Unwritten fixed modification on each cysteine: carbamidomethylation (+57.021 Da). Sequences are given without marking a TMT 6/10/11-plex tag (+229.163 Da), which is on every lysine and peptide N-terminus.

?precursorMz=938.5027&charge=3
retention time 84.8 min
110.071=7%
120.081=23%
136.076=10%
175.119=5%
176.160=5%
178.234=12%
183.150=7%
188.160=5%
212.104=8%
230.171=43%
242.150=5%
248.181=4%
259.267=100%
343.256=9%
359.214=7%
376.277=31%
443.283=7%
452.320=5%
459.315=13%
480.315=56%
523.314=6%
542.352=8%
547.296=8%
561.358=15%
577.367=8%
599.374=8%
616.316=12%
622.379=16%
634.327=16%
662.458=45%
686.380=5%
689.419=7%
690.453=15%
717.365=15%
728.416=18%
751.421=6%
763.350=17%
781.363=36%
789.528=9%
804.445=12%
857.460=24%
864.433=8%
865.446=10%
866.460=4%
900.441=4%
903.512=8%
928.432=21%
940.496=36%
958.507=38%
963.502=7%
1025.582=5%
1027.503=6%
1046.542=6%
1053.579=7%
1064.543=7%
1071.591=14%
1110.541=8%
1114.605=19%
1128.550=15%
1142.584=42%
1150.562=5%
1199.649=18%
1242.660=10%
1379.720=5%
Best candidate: VNVGEETLQIVCGAPNVDQGQK (confidence 99%)
Modified residues: only the fixed ones
Calculated mass: 2812.4795 Da
Mass error: +2.4 ppm
Matched intensity: 33%
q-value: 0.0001
Protein match: Putative tRNA-binding protein YtpR (ytpR, O34943)
Species: Bacillus subtilis
Order taken from the database: V1-N2, I10-C12, G13-A14, P15-N16, G20-Q21
Peak assignments:
110.071=7% <n/a>
120.081=23% <n/a>
136.076=10% <n/a>
175.119=5% <n/a>
176.160=5% <n/a>
178.234=12% <n/a>
183.150=7% <n/a>
188.160=5% <n/a>
212.104=8% <n/a>
230.171=43% <tag ion>
242.150=5% <n/a>
248.181=4% <n/a>
259.267=100% <n/a>
343.256=9% <n/a>
359.214=7% <n/a>
376.277=31% <y1>
443.283=7% <b2>
452.320=5% <n/a>
459.315=13% <n/a>
480.315=56% <n/a>
523.314=6% <n/a>
542.352=8% <b3>
547.296=8% <n/a>
561.358=15% <y3>
577.367=8% <n/a>
599.374=8% <b4>
616.316=12% <n/a>
622.379=16% <n/a>
634.327=16% <n/a>
662.458=45% <n/a>
686.380=5% <n/a>
689.419=7% <y4>
690.453=15% <n/a>
717.365=15% <n/a>
728.416=18% <b5>
751.421=6% <n/a>
763.350=17% <n/a>
781.363=36% <n/a>
789.528=9% <n/a>
804.445=12% <y5>
857.460=24% <b6>
864.433=8% <n/a>
865.446=10% <n/a>
866.460=4% <n/a>
900.441=4% <n/a>
903.512=8% <y6>
928.432=21% <n/a>
940.496=36% <b7-H2O>
958.507=38% <b7>
963.502=7% <n/a>
1025.582=5% <n/a>
1027.503=6% <n/a>
1046.542=6% <n/a>
1053.579=7% <b8-H2O>
1064.543=7% <n/a>
1071.591=14% <b8>
1110.541=8% <n/a>
1114.605=19% <y8>
1128.550=15% <n/a>
1142.584=42% <n/a>
1150.562=5% <n/a>
1199.649=18% <b9>
1242.660=10% <y10>
1379.720=5% <n/a>

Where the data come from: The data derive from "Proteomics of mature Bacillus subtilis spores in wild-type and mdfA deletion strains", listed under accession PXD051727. The sample under study is from Bacillus subtilis PY79. Sample details: strain: PY79; material: mature spores; extract: high pH reversed-phase peptide fraction; fraction: 3. Digestion enzyme: trypsin. Instrument for these spectra: Orbitrap Fusion.